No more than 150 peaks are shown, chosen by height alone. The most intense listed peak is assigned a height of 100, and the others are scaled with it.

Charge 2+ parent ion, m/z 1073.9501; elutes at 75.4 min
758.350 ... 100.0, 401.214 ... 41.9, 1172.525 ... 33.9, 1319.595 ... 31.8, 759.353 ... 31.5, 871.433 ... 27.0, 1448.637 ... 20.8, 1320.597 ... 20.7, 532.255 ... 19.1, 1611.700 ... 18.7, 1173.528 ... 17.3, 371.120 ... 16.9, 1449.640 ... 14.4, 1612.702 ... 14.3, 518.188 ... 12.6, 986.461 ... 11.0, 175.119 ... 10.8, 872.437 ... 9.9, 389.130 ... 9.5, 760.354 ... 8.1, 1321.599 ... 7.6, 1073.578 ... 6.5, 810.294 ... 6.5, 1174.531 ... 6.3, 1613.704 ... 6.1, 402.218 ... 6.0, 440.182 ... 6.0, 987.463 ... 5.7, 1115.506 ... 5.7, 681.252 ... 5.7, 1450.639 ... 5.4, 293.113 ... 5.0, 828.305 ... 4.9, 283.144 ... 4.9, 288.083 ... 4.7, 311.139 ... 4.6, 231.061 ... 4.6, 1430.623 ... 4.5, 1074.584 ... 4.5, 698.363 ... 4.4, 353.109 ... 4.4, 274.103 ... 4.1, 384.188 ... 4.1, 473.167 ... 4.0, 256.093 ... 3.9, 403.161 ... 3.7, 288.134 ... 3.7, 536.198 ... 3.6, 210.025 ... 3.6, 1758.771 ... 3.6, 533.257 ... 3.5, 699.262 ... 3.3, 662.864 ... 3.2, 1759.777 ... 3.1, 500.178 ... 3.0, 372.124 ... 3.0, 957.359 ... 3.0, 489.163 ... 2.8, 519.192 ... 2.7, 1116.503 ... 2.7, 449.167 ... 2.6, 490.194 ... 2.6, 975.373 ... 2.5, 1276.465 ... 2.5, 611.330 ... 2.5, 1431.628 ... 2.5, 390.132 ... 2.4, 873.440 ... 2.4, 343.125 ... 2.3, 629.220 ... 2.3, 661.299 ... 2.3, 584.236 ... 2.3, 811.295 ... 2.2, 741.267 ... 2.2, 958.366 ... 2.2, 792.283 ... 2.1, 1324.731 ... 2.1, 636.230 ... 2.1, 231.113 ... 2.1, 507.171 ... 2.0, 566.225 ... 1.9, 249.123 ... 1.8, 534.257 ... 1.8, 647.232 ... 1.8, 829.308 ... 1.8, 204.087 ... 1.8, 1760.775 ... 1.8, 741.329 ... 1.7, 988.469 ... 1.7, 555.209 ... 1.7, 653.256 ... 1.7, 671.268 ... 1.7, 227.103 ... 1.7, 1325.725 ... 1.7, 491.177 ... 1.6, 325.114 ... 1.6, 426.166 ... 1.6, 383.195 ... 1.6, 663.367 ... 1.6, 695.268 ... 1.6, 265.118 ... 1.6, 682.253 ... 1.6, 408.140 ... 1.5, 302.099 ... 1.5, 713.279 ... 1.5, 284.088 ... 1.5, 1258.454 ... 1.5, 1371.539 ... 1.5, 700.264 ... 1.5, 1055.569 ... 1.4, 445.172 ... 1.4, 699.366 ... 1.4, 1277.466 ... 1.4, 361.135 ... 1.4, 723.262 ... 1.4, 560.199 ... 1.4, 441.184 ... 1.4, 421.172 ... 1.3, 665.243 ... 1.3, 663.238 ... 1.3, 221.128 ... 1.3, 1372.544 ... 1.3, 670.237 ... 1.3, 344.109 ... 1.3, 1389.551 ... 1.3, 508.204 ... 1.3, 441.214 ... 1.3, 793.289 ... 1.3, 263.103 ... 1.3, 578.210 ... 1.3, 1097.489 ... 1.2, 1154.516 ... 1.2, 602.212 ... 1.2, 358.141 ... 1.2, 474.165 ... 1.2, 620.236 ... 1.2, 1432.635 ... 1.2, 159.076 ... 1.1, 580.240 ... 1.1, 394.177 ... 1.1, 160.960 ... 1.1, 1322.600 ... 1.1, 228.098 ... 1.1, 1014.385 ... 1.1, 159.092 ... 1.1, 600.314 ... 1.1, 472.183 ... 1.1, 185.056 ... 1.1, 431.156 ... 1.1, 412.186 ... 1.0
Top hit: DDGTFYEFGEDIPEMPER - almost certain
Mods: none
Monoisotopic mass: 2145.8837 Da
Error: +0.9 ppm
Intensity explained: 85%
Cleavages seen: 15 of 17
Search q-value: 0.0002
Neutral mass: 2145.886 Da
Residues the ladder does not order: P16-E17
Fragment ions: 758.35 = y6; 401.21 = y3; 1172.53 = y10; 1319.60 = y11; 759.35 = y6+i; 871.43 = y7; 1448.64 = y12; 1320.60 = y11+i; 532.26 = y4; 1611.70 = y13; 1173.53 = y10+i; 371.12 = b4-H2O; 1449.64 = y12+i; 1612.70 = y13+i; 518.19 = b5-H2O; 986.46 = y8; 175.12 = y1; 872.44 = y7+i; 389.13 = b4; 760.35 = y6+2i; 1321.60 = y11+2i; 810.29 = b7-H2O; 1174.53 = y10+2i; 1613.70 = y13+2i; 402.22 = y3+i; 440.18 = int. FYE; 987.46 = y8+i; 1115.51 = y9; 681.25 = b6-H2O; 1450.64 = y12+2i; 293.11 = int. YE; 828.31 = b7; 283.14 = int. FY-CO; 288.08 = b3; 311.14 = int. FY; 231.06 = b2; 1430.62 = y12-H2O; 274.10 = int. DGT; 384.19 = y3-NH3; 256.09 = int. DGT-H2O; 536.20 = b5; 1758.77 = y14; 533.26 = y4+i; 699.26 = b6; 1759.78 = y14+i; 372.12 = b4-H2O+i; 957.36 = b8-H2O; 519.19 = b5-H2O+i; 1116.50 = y9+i; 449.17 = int. FGED; 975.37 = b8; 1276.47 = b11; 1431.63 = y12-H2O+i; 390.13 = b4+i; 873.44 = y7+2i; 661.30 = y5; 584.24 = int. PEMPE; 811.30 = b7-H2O+i; 958.37 = b8-H2O+i; 231.11 = int. TF-H2O; 249.12 = int. TF; 534.26 = y4+2i; 829.31 = b7+i; 1760.78 = y14+2i; 741.33 = y6-NH3; 988.47 = y8+2i; 671.27 = a6; 227.10 = int. PE; 265.12 = int. YE-CO; 682.25 = b6-H2O+i; 302.10 = int. GED; 284.09 = int. GED-H2O; 1258.45 = b11-H2O; 1371.54 = b12-H2O; 700.26 = b6+i; 1277.47 = b11+i; 361.14 = a4; 441.18 = int. FYE+i; 421.17 = int. DGTF; 221.13 = int. TF-CO; 1372.54 = b12-H2O+i; 1389.55 = b12; 508.20 = a5; 1097.49 = y9-H2O; 1154.52 = y10-H2O; 358.14 = int. PEM; 1432.64 = y12-H2O+2i; 159.08 = int. GT; 394.18 = int. TFY-H2O; 1322.60 = y11+3i; 1014.39 = b9-H2O; 412.19 = int. TFY

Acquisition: The biological source of the sample is Porites lobata. Digestion was done with trypsin. Acquisition details: instrument Q Exactive, fragmentation HCD.